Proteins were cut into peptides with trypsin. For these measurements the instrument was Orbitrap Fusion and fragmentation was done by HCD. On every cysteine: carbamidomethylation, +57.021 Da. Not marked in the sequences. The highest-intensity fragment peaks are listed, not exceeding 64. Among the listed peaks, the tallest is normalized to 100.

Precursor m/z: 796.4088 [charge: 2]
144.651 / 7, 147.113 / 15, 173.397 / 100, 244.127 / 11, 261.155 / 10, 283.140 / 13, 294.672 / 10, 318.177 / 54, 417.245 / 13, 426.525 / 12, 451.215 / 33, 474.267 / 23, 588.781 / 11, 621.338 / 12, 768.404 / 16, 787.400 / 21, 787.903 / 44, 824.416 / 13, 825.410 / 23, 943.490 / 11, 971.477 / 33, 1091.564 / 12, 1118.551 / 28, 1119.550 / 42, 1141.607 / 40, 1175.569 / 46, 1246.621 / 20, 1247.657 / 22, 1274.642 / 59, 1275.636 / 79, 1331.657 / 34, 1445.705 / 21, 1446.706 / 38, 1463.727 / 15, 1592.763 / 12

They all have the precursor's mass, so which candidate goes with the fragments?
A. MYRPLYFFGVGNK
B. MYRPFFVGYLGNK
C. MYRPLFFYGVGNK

A

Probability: 99%
Assignments:
147.113	y1
244.127	y2-NH3
261.155	y2
318.177	y3
417.245	y4
451.215	b3
474.267	y5
621.338	y6
768.404	y7
787.400	prec-H2O++
787.903	prec-NH3++
824.416	b6
943.490	a7
971.477	b7
1118.551	b8
1141.607	y10
1175.569	b9
1274.642	b10
1275.636	b10 isotope
1331.657	b11
1445.705	b12